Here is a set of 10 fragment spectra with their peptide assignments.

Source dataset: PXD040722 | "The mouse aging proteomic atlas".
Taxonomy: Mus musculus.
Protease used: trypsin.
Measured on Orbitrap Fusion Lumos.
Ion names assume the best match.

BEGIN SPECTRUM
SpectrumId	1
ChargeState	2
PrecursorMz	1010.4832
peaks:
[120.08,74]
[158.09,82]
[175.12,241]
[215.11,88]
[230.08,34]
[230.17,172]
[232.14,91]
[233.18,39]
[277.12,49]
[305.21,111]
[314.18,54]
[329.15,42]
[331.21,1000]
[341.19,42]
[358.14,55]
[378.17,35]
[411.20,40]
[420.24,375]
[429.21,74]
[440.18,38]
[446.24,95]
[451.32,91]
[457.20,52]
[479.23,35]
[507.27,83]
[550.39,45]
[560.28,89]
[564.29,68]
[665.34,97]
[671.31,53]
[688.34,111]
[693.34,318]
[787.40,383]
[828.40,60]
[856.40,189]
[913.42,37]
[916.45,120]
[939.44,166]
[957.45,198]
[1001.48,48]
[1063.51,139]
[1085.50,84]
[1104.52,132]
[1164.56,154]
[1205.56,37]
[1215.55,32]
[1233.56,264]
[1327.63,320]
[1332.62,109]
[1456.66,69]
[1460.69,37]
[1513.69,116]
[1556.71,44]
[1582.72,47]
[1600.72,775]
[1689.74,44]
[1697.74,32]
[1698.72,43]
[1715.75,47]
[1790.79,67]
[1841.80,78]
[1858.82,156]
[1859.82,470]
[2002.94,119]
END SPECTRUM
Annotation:
- imm F, 120.08
- y1-NH3, 158.09
- y1, 175.12
- y2-NH3, 215.11
- int(ND), 230.08
- y2, 232.14
- int(FE), 277.12
- cleaved tag, 305.21
- y3-NH3, 314.18
- int(NDV), 329.15
- y3, 331.21
- int(QND), 358.14
- int(TFE), 378.17
- b1, 420.24
- y4-NH3, 429.21
- y4, 446.24
- int(VQND), 457.20
- b2, 507.27
- y5, 560.28
- b3, 564.29
- a4, 665.34
- y6-NH3, 671.31
- y6, 688.34
- b4, 693.34
- y7, 787.40
- a5, 828.40
- b5, 856.40
- y8, 916.45
- b6-H2O, 939.44
- b6, 957.45
- p-H2O(2+), 1001.48
- y9, 1063.51
- b7, 1104.52
- y10, 1164.56
- a8, 1205.56
- b8-H2O, 1215.55
- b8, 1233.56
- y11, 1327.63
- b9, 1332.62
- y12, 1456.66
- b10, 1460.69
- y13, 1513.69
- b11-H2O, 1556.71
- y14-H2O, 1582.72
- y14, 1600.72
- b12, 1689.74
Ranked matches:
1) [+304.2071]-DSGEYTFEVQNDVGR	0.99
Modifications: a TMTpro tag on the N-terminus
Bond coverage: 14 of 14
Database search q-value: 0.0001
Protein: Titin (Ttn, A2ASS6)
Position in protein: 5533-5547
Precursor neutral mass: 2018.952 Da

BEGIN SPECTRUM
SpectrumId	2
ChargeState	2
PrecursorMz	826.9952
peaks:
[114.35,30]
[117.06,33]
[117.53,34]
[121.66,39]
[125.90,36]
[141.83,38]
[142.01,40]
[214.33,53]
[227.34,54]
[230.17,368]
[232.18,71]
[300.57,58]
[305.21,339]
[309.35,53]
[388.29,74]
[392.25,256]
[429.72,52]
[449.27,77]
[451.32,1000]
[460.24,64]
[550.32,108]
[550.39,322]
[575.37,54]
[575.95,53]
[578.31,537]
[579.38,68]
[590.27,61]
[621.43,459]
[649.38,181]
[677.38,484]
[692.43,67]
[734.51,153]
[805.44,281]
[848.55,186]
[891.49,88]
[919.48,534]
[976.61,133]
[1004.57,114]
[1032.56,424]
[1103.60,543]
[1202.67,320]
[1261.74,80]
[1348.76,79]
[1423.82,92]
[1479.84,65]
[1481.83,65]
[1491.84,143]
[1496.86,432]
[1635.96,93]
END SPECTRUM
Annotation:
- cleaved tag, 305.21
- b1, 392.25
- b2, 449.27
- y1, 451.32
- a3, 550.32
- y2, 550.39
- b3, 578.31
- y3, 621.43
- a4, 649.38
- b4, 677.38
- y4, 734.51
- b5, 805.44
- y5, 848.55
- a6, 891.49
- b6, 919.48
- y6, 976.61
- a7, 1004.57
- b7, 1032.56
- b8, 1103.60
- b9, 1202.67
- y9, 1261.74
Ranked matches:
1) [+304.2071]-SGEVQNLAVK[+304.2071]	0.99
Modifications: a TMTpro tag on the N-terminus and a TMTpro tag on K10
Bond coverage: 9 of 9
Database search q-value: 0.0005
Protein: Cullin-associated NEDD8-dissociated protein 2 (Cand2, Q6ZQ73)
Position in protein: 61-70
Precursor neutral mass: 1651.976 Da

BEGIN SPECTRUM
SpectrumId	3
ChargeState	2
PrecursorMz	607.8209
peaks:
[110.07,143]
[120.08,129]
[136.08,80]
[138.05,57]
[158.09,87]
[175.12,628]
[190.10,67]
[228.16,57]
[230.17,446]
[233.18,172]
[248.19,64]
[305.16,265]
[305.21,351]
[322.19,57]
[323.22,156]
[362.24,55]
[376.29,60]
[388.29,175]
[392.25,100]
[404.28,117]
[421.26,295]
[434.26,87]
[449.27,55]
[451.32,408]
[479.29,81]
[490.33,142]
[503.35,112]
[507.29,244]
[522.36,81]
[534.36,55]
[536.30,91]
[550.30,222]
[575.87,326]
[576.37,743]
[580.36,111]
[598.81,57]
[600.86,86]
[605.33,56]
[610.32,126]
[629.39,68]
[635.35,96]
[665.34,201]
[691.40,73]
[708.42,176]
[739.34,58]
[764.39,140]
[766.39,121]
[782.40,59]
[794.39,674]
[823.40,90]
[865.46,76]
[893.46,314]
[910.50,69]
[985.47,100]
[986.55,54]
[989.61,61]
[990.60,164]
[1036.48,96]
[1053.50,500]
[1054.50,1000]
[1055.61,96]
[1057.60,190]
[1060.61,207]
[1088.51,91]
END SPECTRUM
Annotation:
- imm F, 120.08
- y1-NH3, 158.09
- y1, 175.12
- y2-NH3, 305.16
- cleaved tag, 305.21
- y2, 322.19
- b1, 392.25
- y3, 421.26
- b2, 449.27
- b3, 536.30
- y4, 550.30
- p-H2O(2+), 598.81
- b4, 665.34
- b5, 794.39
- y7, 823.40
- a6, 865.46
- b6, 893.46
Ranked matches:
1) [+304.2071]-SGSEEVFR	0.99
Modifications: a TMTpro tag on the N-terminus
Bond coverage: 7 of 7
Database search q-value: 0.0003
Protein: Disheveled-associated activator of morphogenesis 1 (Daam1, Q8BPM0)
Position in protein: 798-805
Precursor neutral mass: 1213.627 Da

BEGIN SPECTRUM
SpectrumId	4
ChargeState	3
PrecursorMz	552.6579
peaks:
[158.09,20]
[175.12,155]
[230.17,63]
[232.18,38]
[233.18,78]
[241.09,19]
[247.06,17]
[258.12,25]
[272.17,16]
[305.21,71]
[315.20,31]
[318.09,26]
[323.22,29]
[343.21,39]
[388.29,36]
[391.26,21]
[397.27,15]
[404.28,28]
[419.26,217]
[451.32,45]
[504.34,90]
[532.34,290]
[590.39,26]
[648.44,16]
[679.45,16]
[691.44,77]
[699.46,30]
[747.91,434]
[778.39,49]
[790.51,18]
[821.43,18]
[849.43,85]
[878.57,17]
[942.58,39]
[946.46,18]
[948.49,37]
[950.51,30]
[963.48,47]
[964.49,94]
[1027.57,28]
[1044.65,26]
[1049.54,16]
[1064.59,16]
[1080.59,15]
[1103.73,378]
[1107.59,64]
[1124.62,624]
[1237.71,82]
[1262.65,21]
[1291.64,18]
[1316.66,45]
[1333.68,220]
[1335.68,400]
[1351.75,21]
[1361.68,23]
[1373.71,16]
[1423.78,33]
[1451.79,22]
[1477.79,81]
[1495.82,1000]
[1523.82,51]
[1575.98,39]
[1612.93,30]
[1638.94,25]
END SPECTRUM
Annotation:
- y1-NH3, 158.09
- y1, 175.12
- cleaved tag, 305.21
- int(PC[+45.9877]A), 318.09
- a1, 391.26
- b1, 419.26
- a2, 504.34
- b2, 532.34
- y2-NH3, 590.39
- y3-NH3, 691.44
- b4, 778.39
- y4-NH3, 790.51
- a5, 821.43
- b5, 849.43
- y5, 878.57
- b6, 948.49
- int(PC[+45.9877]AVTK[+304.2071]), 950.51
- y6, 1027.57
- b7, 1049.54
- y7-NH3, 1107.59
- y7, 1124.62
- y8, 1237.71
Ranked matches:
1) [+304.2071]-NIPC[+45.9877]AVTK[+304.2071]R	0.90
Protein: Complement component C6 (C6, E9Q6D8)
Position in protein: 496-504
Precursor neutral mass: 1654.952 Da

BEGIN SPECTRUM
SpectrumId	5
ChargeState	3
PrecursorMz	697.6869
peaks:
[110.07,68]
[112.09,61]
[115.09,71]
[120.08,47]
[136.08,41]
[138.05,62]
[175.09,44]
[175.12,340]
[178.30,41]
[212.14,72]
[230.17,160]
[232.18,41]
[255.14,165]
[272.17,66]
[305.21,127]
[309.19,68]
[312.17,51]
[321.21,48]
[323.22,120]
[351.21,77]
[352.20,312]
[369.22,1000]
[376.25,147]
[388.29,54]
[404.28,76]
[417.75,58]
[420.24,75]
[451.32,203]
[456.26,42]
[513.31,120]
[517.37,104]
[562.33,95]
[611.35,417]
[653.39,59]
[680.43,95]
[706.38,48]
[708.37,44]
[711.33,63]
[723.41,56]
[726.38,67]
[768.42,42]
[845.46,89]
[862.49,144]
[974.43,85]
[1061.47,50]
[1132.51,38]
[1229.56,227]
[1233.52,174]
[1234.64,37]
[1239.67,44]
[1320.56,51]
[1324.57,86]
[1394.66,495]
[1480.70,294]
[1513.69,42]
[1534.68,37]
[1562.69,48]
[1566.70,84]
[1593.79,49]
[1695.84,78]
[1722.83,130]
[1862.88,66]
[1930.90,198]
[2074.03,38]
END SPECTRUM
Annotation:
- imm R-NH3, 112.09
- y1, 175.12
- y2-NH3, 255.14
- y2, 272.17
- cleaved tag, 305.21
- y3-H2O, 351.21
- y3-NH3, 352.20
- y3, 369.22
- b1, 376.25
- b2, 562.33
- y5, 611.35
- b4, 706.38
- y6-H2O, 708.37
- y6, 726.38
- b5-NH3, 845.46
- b5, 862.49
- y9, 1061.47
- y10, 1132.51
- y11, 1229.56
- b11, 1480.70
- b12, 1593.79
- b13, 1722.83
Ranked matches:
1) [+304.2071]-AWSGRPASC[+45.9877]VDLEPPR	0.90
Protein: Sushi-repeat-containing protein SRPX (Srpx, Q9R0M3)
Position in protein: 166-181
Precursor neutral mass: 2090.039 Da

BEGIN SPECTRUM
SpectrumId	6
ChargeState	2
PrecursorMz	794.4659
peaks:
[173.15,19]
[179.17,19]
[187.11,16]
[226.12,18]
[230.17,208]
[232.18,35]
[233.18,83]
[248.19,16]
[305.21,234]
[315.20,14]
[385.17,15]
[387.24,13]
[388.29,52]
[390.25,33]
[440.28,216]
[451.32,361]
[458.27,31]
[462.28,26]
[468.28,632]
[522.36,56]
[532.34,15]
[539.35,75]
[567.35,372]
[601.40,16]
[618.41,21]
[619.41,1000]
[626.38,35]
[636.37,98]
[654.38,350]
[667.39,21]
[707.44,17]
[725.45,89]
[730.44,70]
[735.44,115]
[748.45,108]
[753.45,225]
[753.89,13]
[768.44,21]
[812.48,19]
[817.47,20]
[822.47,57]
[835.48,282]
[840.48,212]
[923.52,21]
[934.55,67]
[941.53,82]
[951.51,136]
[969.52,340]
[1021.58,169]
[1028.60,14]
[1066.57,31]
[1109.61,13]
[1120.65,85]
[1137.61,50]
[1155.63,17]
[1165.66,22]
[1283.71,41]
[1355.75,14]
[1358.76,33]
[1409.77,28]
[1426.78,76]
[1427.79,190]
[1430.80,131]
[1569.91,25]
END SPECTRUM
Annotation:
- int(VS), 187.11
- cleaved tag, 305.21
- int(SEPA), 385.17
- a1, 440.28
- y1, 451.32
- b1, 468.28
- y2, 522.36
- a2, 539.35
- b2, 567.35
- y3-H2O, 601.40
- y3, 619.41
- a3, 626.38
- b3-H2O, 636.37
- b3, 654.38
- a4, 725.45
- y4-H2O, 730.44
- b4-H2O, 735.44
- y4, 748.45
- b4, 753.45
- a5, 812.48
- y5-H2O, 817.47
- b5-H2O, 822.47
- y5, 835.48
- b5, 840.48
- y6, 934.55
- a6, 941.53
- b6-H2O, 951.51
- b6, 969.52
- y7, 1021.58
- b7, 1066.57
- a8, 1109.61
- y8, 1120.65
- b8, 1137.61
Ranked matches:
1) [+304.2071]-YVSVSEPAK[+304.2071]	0.99
Modifications: a TMTpro tag on the N-terminus and a TMTpro tag on K9
Bond coverage: 8 of 8
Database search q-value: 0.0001
Protein: Phospholipase A-2-activating protein (Plaa, P27612)
Position in protein: 774-782
Precursor neutral mass: 1586.917 Da

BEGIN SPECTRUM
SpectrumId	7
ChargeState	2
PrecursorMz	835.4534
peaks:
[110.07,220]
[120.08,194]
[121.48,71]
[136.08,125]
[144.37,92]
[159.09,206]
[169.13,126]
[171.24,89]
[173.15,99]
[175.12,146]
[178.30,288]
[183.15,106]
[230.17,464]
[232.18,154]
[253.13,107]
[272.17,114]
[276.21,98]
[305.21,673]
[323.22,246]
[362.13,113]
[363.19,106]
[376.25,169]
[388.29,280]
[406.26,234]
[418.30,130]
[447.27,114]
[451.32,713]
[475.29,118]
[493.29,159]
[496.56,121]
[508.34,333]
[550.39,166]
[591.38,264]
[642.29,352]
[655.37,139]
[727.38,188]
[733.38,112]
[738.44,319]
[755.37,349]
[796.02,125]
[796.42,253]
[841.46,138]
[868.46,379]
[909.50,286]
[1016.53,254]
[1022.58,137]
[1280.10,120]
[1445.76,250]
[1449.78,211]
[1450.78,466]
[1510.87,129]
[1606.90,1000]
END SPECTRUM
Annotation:
- imm F, 120.08
- cleaved tag, 305.21
- b1, 406.26
- y1, 451.32
- b2-H2O, 475.29
- b2, 493.29
- y2, 508.34
- y3-CH4SO, 591.38
- b3, 642.29
- y3, 655.37
- a4, 727.38
- y4-CH4SO, 738.44
- b4, 755.37
- b5, 868.46
Ranked matches:
1) [+304.2071]-TSC[+45.9877]LLFM[+15.9949]GK[+304.2071]	0.90
Protein: Heparin cofactor 2 (Serpind1, P49182)
Position in protein: 463-471
Precursor neutral mass: 1668.892 Da

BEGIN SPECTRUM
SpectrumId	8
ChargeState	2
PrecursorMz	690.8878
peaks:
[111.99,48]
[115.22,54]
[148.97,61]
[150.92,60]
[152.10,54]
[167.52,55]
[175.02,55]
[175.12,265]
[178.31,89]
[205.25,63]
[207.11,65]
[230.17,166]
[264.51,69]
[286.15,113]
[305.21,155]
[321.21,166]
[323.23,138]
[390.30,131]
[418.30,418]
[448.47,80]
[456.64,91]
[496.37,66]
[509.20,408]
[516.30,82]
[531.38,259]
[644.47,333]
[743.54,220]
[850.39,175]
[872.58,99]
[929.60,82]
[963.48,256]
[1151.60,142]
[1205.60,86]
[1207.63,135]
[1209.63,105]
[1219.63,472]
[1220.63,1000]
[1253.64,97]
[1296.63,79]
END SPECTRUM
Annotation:
- y1, 175.12
- y2-NH3, 286.15
- cleaved tag, 305.21
- a1, 390.30
- b1, 418.30
- y4, 509.20
- b2, 531.38
- b3, 644.47
- b4, 743.54
- y7, 850.39
- b5, 872.58
- b6, 929.60
- y8, 963.48
Ranked matches:
1) [+304.2071]-LIIVEGC[+45.9877]QR	0.90
Precursor neutral mass: 1379.761 Da

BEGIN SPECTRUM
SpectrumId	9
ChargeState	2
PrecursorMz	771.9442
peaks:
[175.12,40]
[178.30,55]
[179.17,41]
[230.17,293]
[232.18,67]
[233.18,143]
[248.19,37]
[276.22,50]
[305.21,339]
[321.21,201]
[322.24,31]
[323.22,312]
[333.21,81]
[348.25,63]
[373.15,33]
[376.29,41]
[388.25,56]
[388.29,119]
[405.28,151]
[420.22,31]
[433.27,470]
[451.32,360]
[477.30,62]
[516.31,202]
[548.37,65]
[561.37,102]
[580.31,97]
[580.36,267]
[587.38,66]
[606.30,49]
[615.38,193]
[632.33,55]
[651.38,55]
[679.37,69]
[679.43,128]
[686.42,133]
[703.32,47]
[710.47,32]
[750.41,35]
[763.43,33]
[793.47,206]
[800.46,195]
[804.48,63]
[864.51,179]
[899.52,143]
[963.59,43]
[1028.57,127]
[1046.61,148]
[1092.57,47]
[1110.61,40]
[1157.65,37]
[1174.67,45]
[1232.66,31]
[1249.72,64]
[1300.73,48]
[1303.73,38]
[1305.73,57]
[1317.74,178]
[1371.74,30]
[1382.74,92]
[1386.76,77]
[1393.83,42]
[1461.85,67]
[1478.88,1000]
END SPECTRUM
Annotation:
- cleaved tag, 305.21
- a1, 405.28
- b1, 433.27
- y1, 451.32
- b2-CH4SO, 516.31
- b2, 580.31
- y2, 580.36
- b3-CH4SO, 615.38
- a3, 651.38
- b3, 679.37
- y3, 679.43
- b4-CH4SO, 686.42
- b4, 750.41
- p-NH3(2+), 763.43
- y4, 793.47
- b5-CH4SO, 800.46
- y5, 864.51
- b6-CH4SO, 899.52
- b7-CH4SO, 1028.57
- y7-CH4SO, 1046.61
- b7, 1092.57
- y7, 1110.61
Ranked matches:
1) [+304.2071]-QM[+15.9949]VANVEK[+304.2071]	0.99
Modifications: a TMTpro tag on the N-terminus, oxidation on M2 and a TMTpro tag on K8
Bond coverage: 7 of 7
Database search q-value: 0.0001
Precursor neutral mass: 1541.874 Da

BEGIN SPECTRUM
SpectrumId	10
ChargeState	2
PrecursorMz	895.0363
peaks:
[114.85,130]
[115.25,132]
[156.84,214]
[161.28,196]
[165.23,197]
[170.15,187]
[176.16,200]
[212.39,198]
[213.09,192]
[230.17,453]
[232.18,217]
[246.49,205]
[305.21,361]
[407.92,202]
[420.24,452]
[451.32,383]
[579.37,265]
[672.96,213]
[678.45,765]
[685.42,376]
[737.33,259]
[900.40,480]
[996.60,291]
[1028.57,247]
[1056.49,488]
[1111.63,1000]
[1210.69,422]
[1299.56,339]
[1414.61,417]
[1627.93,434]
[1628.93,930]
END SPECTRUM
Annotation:
- cleaved tag, 305.21
- b1, 420.24
- y1, 451.32
- y3, 579.37
- y4, 678.45
- y8(2+), 685.42
- b4, 996.60
- b5, 1111.63
- b6, 1210.69
Ranked matches:
1) [+304.2071]-DSGK[+304.2071]DVGAK[+304.2071]	0.95
Modifications: a TMTpro tag on the N-terminus, a TMTpro tag on K4 and a TMTpro tag on K9
Bond coverage: 5 of 8
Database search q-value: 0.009
Protein: Phenylalanine--tRNA ligase beta subunit (Farsb, Q9WUA2)
Position in protein: 484-492
Precursor neutral mass: 1788.058 Da